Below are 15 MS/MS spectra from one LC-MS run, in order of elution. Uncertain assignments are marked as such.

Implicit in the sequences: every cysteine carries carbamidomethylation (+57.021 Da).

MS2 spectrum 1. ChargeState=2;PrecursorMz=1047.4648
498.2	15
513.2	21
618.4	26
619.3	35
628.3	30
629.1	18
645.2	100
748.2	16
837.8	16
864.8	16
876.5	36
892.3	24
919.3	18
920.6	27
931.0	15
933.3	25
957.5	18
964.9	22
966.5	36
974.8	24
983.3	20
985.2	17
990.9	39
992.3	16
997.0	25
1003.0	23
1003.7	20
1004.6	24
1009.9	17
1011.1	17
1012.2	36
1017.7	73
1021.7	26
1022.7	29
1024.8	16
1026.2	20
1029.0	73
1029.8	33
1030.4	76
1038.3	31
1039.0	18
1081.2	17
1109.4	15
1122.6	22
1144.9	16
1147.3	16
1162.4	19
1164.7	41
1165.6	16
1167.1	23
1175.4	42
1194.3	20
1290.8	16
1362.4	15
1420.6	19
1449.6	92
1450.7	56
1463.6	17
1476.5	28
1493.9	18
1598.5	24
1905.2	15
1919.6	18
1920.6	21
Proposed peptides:
- RMQNDSAENETAEGEEKR: 90%
Matched peaks: 645.2 -> b5; 1449.6 -> y13; 1450.7 -> y13 isotope; 1175.4 -> b10; 1038.3 -> p-H2O++; 1476.5 -> b13; 618.4 -> y5; 513.2 -> b4-NH3; 1920.6 -> b17 isotope; 1162.4 -> y10; 1919.6 -> b17; 919.3 -> y8; 1362.4 -> y12

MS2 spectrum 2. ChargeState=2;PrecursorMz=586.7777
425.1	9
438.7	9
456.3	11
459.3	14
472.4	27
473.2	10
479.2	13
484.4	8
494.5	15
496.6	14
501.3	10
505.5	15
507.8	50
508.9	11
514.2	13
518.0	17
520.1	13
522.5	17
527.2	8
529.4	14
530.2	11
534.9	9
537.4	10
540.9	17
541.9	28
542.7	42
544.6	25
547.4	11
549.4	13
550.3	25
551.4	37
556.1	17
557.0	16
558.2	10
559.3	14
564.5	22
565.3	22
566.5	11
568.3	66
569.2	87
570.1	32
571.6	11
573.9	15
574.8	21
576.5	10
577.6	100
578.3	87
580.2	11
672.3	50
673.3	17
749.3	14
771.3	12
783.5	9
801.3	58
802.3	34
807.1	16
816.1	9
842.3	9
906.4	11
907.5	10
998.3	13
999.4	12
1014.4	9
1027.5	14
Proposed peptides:
- ASGGVESCHIR: 99%
Matched peaks: 577.6 -> p-H2O++; 801.3 -> y6; 507.8 -> y9++; 672.3 -> y5; 551.4 -> y10++; 802.3 -> y6 isotope; 673.3 -> y5 isotope; 998.3 -> b10; 501.3 -> b6; 1014.4 -> y9; 425.1 -> y3

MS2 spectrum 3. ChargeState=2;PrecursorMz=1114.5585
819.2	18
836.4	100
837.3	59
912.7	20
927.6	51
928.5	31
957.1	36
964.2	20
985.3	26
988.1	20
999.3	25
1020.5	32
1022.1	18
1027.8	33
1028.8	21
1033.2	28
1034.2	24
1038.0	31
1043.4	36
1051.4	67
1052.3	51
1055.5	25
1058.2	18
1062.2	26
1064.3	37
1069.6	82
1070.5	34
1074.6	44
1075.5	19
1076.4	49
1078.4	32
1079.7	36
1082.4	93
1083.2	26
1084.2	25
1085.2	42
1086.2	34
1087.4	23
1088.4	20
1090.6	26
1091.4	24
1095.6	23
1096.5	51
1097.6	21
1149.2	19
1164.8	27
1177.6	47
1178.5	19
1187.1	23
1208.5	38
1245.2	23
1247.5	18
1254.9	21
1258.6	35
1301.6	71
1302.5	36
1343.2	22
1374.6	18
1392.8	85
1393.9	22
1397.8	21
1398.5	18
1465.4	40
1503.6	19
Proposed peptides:
- LKQQQVSDHISQPYGSEQR: 90%
Matched peaks: 836.4 -> y7; 1392.8 -> b12; 1301.6 -> y11; 1051.4 -> y9; 837.3 -> y7 isotope; 1052.3 -> y9 isotope; 927.6 -> b8; 1177.6 -> b10; 1302.5 -> y11 isotope; 928.5 -> b8 isotope; 1393.9 -> b12 isotope; 1503.6 -> y13; 1178.5 -> b10 isotope; 1058.2 -> y18++; 1374.6 -> b12-H2O

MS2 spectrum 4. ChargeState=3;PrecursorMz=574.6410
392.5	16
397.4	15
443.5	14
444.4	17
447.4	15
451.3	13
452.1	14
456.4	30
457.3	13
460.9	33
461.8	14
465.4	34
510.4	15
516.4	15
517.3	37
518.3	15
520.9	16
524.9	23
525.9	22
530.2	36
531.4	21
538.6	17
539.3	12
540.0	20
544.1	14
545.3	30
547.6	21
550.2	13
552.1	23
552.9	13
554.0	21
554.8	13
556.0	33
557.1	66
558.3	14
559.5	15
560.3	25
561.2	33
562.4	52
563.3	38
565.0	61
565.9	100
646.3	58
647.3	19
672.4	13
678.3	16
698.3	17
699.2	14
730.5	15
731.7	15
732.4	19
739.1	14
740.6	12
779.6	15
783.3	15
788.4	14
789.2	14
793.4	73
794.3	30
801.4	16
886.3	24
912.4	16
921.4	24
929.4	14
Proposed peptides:
- LKQNTSEQFETVAVK: 99%
Matched peaks: 793.4 -> y7; 646.3 -> y6; 517.3 -> y5; 465.4 -> b8++; 794.3 -> y7 isotope; 921.4 -> y8; 647.3 -> y6 isotope; 801.4 -> b7; 518.3 -> y5 isotope; 397.4 -> y7++; 788.4 -> b14++; 929.4 -> b8; 739.1 -> b13++; 672.4 -> b6

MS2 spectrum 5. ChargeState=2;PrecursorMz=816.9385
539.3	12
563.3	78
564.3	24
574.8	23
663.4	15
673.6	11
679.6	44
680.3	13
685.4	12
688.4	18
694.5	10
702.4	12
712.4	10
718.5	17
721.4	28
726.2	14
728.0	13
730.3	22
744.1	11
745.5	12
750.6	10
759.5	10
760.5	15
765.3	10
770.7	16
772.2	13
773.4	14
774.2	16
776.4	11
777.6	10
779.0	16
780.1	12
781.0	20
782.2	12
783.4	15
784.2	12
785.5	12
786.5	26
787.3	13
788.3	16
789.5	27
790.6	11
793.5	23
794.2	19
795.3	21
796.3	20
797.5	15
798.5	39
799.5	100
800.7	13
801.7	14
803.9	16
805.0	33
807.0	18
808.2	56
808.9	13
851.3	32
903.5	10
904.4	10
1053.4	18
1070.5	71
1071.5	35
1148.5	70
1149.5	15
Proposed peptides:
- RMLSNKPQDFQIR: 70%
Matched peaks: 563.3 -> y4; 1070.5 -> b9; 808.2 -> p-H2O++; 1071.5 -> b9 isotope; 564.3 -> y4 isotope; 730.3 -> b6; 1053.4 -> b9-NH3; 712.4 -> b6-H2O; 903.5 -> y7

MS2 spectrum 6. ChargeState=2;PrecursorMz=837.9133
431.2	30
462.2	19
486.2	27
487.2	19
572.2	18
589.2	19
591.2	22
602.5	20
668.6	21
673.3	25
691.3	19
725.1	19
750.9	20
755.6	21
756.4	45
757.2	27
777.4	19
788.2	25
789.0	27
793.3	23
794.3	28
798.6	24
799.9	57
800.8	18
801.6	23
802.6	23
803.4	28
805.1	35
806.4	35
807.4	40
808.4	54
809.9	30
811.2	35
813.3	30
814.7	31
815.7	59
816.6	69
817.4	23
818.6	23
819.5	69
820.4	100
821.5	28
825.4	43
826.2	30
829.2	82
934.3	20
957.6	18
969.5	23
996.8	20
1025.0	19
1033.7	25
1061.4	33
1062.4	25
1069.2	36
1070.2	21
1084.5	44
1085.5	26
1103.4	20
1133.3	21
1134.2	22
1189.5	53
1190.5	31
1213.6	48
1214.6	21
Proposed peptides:
- TRVEGGQLGGEEWTR: 90%
Matched peaks: 829.2 -> p-H2O++; 1189.5 -> y11; 1213.6 -> b12; 1084.5 -> b11; 1190.5 -> y11 isotope; 486.2 -> b4; 1085.5 -> b11 isotope; 591.2 -> y4; 1214.6 -> b12 isotope; 777.4 -> y6; 462.2 -> y3

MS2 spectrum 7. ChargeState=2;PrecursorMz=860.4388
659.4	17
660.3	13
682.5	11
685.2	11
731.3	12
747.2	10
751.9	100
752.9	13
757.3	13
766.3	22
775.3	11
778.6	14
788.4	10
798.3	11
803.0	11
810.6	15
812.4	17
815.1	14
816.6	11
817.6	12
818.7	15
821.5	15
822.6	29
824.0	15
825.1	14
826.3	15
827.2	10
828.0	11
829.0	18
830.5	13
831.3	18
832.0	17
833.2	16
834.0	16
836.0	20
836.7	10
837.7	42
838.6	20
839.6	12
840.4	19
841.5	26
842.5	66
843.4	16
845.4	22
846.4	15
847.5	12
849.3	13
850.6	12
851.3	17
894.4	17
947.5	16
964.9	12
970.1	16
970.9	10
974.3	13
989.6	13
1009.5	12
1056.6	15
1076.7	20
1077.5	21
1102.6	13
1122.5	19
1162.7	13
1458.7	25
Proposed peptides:
- STHSGKIDYIAGLDSR: 90%
Matched peaks: 1458.7 -> b14; 1122.5 -> y10; 894.4 -> y8; 851.3 -> p-H2O++; 826.3 -> b8; 989.6 -> b9; 1102.6 -> b10; 1009.5 -> y9; 731.3 -> y7

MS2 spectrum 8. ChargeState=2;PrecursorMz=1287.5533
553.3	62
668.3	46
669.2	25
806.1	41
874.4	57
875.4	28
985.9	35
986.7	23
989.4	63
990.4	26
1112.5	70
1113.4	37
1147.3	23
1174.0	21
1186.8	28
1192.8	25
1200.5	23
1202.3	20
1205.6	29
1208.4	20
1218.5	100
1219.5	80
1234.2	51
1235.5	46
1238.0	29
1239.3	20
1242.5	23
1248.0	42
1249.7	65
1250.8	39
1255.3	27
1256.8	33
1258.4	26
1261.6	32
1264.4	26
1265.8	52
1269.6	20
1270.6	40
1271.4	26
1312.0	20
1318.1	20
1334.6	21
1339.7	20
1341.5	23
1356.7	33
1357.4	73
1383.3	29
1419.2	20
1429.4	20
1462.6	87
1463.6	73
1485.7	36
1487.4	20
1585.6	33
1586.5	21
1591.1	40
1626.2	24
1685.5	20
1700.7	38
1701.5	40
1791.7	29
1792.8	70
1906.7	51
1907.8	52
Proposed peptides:
- RPSPDDDLTDEDNDDMQLQAQR: 90%
Matched peaks: 1218.5 -> y10; 1462.6 -> y12; 1219.5 -> y10 isotope; 1463.6 -> y12 isotope; 1112.5 -> b10; 989.4 -> y8; 553.3 -> b5; 874.4 -> y7; 1907.8 -> y16 isotope; 1906.7 -> y16; 668.3 -> b6; 1701.5 -> b15 isotope; 1700.7 -> b15; 1113.4 -> b10 isotope; 1356.7 -> b12; 1585.6 -> b14; 1791.7 -> y15; 875.4 -> y7 isotope; 990.4 -> y8 isotope; 669.2 -> b6 isotope; 1586.5 -> b14 isotope

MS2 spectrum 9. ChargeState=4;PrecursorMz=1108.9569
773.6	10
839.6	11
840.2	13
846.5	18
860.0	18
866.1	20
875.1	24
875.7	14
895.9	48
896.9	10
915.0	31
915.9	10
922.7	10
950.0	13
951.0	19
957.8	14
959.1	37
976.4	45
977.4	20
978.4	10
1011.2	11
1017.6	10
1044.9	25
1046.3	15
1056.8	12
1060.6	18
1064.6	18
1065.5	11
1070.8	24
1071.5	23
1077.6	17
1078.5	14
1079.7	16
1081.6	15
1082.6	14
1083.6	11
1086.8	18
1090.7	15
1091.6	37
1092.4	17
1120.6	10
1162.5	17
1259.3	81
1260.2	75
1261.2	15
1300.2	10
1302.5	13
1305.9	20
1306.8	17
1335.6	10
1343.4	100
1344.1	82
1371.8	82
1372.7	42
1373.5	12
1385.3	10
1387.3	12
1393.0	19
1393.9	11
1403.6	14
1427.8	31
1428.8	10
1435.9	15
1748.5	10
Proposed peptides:
- ASVCTPCHASCATCQGPAPTDCLSCPSHASLDPVEQTCSR: 90%
Matched peaks: 1343.4 -> y24++; 1371.8 -> y25++; 1259.3 -> y22++; 895.9 -> y24+++; 976.4 -> y8; 1091.6 -> y9; 959.1 -> b18++; 915.0 -> y25+++; 875.1 -> b16++; 1071.5 -> b10; 1305.9 -> y35+++; 977.4 -> y8 isotope; 846.5 -> b15++; 1092.4 -> y9 isotope; 1435.9 -> y26++; 1403.6 -> b13; 1302.5 -> b12

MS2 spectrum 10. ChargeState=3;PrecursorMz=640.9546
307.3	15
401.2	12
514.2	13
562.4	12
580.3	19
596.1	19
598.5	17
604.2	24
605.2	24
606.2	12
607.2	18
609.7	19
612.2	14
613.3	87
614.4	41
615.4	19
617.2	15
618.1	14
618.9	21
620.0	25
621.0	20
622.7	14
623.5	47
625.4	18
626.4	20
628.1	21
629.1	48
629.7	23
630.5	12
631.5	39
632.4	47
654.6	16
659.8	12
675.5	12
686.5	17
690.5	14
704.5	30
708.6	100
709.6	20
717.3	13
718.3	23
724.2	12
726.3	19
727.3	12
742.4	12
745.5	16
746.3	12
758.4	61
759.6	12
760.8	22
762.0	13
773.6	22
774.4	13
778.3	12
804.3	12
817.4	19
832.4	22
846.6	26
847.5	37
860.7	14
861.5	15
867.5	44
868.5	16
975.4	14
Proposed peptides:
- SLAELGDCNEDLEQAEK: 90%
Matched peaks: 704.5 -> y12++; 604.2 -> y5; 832.4 -> y7; 760.8 -> y13++; 717.3 -> y6; 514.2 -> b5; 401.2 -> b4; 724.2 -> b13++

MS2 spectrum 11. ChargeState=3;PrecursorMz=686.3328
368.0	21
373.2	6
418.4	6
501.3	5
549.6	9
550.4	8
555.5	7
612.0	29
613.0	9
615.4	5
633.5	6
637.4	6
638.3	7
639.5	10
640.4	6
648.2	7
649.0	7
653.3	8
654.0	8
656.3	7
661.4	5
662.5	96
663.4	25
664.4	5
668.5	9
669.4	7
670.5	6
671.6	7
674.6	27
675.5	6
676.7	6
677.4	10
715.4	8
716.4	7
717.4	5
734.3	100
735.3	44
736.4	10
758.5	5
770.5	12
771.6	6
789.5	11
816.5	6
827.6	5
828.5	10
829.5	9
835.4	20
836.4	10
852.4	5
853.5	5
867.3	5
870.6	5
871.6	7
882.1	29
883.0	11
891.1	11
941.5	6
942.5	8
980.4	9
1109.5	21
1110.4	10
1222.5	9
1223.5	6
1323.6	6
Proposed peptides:
- TFDNLKTCPSCGITFAPK: 50%
Matched peaks: 734.3 -> y13++; 662.5 -> b11++; 789.5 -> b14-H2O++; 980.4 -> b8 or y9; 654.0 -> b11-H2O++; 715.4 -> y7-H2O

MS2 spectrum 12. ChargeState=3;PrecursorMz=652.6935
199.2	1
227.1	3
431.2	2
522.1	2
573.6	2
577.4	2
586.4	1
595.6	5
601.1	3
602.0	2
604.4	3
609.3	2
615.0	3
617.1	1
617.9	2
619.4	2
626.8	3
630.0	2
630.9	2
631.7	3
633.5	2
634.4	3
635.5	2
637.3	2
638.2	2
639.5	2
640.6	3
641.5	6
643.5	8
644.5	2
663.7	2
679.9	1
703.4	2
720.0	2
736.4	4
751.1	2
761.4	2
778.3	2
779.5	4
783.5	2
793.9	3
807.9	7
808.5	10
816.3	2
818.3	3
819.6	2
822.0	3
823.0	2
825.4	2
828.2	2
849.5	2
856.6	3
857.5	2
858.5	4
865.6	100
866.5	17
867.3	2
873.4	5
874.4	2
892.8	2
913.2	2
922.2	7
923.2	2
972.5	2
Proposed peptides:
- ILDGGGQNDILEIKELTK: 90%
Matched peaks: 865.6 -> y16++; 922.2 -> y17++; 807.9 -> y15++; 641.5 -> b7; 779.5 -> y14++; 227.1 -> b2; 751.1 -> y13++

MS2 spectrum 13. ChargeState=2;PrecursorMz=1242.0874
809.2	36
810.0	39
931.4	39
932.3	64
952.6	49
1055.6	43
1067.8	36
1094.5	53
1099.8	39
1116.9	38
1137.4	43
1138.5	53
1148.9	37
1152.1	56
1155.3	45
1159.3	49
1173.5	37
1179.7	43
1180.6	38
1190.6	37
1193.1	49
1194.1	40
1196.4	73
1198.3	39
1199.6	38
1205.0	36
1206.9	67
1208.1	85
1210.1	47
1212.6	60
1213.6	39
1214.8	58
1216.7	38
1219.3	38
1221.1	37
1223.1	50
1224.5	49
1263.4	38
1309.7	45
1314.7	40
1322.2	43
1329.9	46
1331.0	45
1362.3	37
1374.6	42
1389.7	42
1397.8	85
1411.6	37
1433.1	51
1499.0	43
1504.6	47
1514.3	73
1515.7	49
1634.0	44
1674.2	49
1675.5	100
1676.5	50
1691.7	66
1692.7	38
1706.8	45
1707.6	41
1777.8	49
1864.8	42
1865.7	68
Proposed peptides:
- EVQYVSSGPQNSLCGWQAFTPK: 60%
Matched peaks: 1094.5 -> y9; 1777.8 -> y16; 1864.8 -> y17; 1389.7 -> b13

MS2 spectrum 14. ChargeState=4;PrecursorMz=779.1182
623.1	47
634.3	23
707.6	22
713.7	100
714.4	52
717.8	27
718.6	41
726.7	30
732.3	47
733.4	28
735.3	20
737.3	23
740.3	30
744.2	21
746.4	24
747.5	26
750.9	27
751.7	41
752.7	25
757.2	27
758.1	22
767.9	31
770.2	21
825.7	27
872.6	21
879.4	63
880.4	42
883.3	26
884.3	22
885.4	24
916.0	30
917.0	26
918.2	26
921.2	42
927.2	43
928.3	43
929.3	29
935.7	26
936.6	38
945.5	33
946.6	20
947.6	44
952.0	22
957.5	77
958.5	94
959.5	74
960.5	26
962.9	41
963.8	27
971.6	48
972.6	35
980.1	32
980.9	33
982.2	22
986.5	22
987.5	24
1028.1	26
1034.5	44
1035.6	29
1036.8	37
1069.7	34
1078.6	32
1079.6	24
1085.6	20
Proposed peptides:
- LLPDIYGWPVASDNWDQTYGTSWTAEK: 60%
Matched peaks: 958.5 -> b8; 959.5 -> b8 isotope; 879.4 -> y8; 714.4 -> b13++; 880.4 -> y8 isotope; 1036.8 -> b18++; 1078.6 -> y19++; 634.3 -> y5

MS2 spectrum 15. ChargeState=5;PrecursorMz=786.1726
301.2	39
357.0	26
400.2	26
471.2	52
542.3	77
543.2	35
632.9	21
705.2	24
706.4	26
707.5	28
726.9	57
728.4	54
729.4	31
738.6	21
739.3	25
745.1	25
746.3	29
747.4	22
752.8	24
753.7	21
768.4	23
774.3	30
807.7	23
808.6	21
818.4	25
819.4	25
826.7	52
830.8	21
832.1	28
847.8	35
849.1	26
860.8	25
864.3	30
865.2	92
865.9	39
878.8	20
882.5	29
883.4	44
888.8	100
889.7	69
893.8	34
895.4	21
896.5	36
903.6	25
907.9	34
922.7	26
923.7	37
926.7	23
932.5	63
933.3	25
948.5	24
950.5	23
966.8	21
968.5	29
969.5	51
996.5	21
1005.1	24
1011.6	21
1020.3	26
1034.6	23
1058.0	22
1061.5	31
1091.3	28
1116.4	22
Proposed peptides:
- [+42.0106]-AGWNAYIDSLMADGTCQDAAIVGYKDSPSVWAAVPGK: 99%
Matched peaks: 888.8 -> y26+++; 542.3 -> y6 or b5; 932.5 -> y27+++; 728.4 -> y7; 471.2 -> b4 or y5; 826.7 -> y24+++; 301.2 -> y3; 729.4 -> y7 isotope; 357.0 -> b3; 400.2 -> y4; 1020.3 -> b9; 818.4 -> b7; 705.2 -> b6; 807.7 -> y23+++; 1011.6 -> y10

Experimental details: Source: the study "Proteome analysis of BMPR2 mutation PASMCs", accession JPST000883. Sample organism: Mus musculus. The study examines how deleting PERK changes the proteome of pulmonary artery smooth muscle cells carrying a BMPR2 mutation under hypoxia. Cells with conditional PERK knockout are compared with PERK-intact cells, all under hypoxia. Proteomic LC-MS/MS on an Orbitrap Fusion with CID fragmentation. The sample: material: pulmonary artery smooth muscle cells; genotype: BMPR2 mutant, PERK conditional knockout; treatment: hypoxia. Proteins were cut into peptides with trypsin. The data come from Orbitrap Fusion ETD. Fragment tolerance: 0.5 m/z.